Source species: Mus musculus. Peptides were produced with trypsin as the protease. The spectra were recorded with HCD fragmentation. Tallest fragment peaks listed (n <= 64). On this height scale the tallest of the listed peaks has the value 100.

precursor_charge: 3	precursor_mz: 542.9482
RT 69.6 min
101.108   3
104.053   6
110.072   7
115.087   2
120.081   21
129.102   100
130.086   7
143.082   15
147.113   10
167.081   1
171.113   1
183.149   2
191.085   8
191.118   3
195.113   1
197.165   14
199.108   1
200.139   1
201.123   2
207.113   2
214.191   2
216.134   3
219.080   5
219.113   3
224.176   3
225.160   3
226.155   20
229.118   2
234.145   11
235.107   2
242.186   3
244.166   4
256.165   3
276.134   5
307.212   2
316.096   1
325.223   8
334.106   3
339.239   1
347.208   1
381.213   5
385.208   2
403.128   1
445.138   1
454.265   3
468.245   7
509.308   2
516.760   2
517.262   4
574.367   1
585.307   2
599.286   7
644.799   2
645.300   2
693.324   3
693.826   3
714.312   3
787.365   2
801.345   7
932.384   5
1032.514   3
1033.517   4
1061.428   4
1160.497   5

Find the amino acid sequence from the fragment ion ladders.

For the precursor at m/z 542.9482 in charge state 3+, the neutral mass is 1625.823 Da.

y ions: C-terminus first, starting mass water plus a proton (19.018):
y1 147.113: +128.095 = K
y2 234.145: +87.032 = S
y3 381.213: +147.068 = F
y4 468.245: +87.032 = S
y5 599.286: +131.041 = M
y6 714.312: +115.026 = D
y7 801.345: +87.033 = S
y8 932.384: +131.039 = M
y9 1061.428: +129.044 = E
y10 1160.497: +99.069 = V
What is left from the last y ion to MH+: 466.33 = a stretch that the mass alone does not identify

b ladder (N-terminus first), start = proton (1.007):
b2 242.186: +241.179 = a gap that may be K + L/I (this step gives no order)
b3 339.239: +97.053 = P

b 339.239 plus y 1160.497 differs from the neutral mass plus two protons by 128.10 = K

Reading, N- to C-terminus: {241.179}PKVEMSDMSFSK (unresolved stretches are given as masses).

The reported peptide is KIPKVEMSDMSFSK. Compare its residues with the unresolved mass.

Gap 241.179 -> KI (241.179)
Peptide mass: 1625.816 Da (calculated).

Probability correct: 0.99
Labelled peaks: 101.108 (a1) | 104.053 (immonium M) | 120.081 (immonium F) | 129.102 (y1-H2O) | 130.086 (y1-NH3) | 147.113 (y1) | 214.191 (a2) | 216.134 (y2-H2O) | 224.176 (b2-H2O) | 225.160 (b2-NH3) | 234.145 (y2) | 242.186 (b2) | 316.096 (int MSD-H2O) | 325.223 (int PKV) | 334.106 (int MSD) | 339.239 (b3) | 381.213 (y3) | 454.265 (int PKVE) | 468.245 (y4) | 585.307 (int PKVEM) | 599.286 (y5) | 644.799 (y11^2) | 645.300 (y11^2+i) | 693.324 (y12^2) | 693.826 (y12^2+i) | 714.312 (y6) | 801.345 (y7) | 932.384 (y8) | 1061.428 (y9) | 1160.497 (y10)